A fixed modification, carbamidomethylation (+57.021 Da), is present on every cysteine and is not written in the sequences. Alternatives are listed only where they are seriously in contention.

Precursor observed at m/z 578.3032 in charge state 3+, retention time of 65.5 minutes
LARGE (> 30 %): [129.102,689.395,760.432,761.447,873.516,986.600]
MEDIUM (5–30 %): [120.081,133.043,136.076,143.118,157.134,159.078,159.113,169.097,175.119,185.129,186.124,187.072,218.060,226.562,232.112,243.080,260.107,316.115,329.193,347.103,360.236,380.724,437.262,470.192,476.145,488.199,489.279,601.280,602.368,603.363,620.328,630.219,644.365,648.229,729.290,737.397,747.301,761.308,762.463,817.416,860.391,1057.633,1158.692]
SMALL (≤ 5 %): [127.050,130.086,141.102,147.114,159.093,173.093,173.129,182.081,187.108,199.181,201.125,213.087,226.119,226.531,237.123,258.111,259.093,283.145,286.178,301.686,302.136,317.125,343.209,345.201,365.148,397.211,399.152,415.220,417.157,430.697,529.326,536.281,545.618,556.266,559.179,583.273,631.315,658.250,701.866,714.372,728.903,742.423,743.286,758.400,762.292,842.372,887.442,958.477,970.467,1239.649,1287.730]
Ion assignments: {"y(1)": 175.119, "y(3)": 360.236, "y(4)": 489.279, "y(5)": 602.368, "y(5)++": 301.686, "y(6)": 689.395, "y(6)++": 345.201, "y(7)": 760.432, "y(7)++": 380.724, "y(8)": 873.516, "y(8)++": 437.262, "y(9)": 986.600, "y(10)": 1057.633, "y(10)++": 529.326, "y(11)": 1158.692, "y(12)": 1287.730, "y(12)++": 644.365, "y(14)++": 737.397, "y(15)++": 817.416, "b(2)": 260.107, "b(3)": 317.125, "b(7)": 747.301, "b(8)": 860.391, "y(3)-NH3": 343.209, "y(7)-H2O": 742.423, "b(6)-H2O": 658.250, "b(7)-H2O": 729.290, "b(8)-H2O": 842.372, "a(2)": 232.112, "int(AL-CO)": 157.134, "int(AS)": 159.078, "int(TA)": 173.093, "int(SI-CO)": 173.129, "int(AL)": 185.129, "int(GK)": 186.124, "int(GE)": 187.072, "int(SI)": 201.125, "int(CG)": 218.060, "int(EE)": 259.093, "int(TAL)": 286.178, "int(ETA)": 302.136, "int(GEE)": 316.115, "int(CGE)": 347.103, "int(ETAL)": 415.220, "int(CGEE)": 476.145, "immonium C(cam)": 133.043}
Best candidate: VCGEETALLASIEGKR (0.99)
Mods: only the fixed ones
Calculated mass: 1731.8825 Da
Share of listed intensity explained: 65%
Backbone bonds with an ion: 14 of 15
Observed mass: 1731.888 Da
Specificity: one end was not made by the enzyme

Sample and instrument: The sample derives from Fervidobacterium pennivorans DSM 9078. Recorded for this sample: strain: DSM 9078; genome: CP003260. Digestion enzyme: trypsin. Instrument: Orbitrap Exploris 480.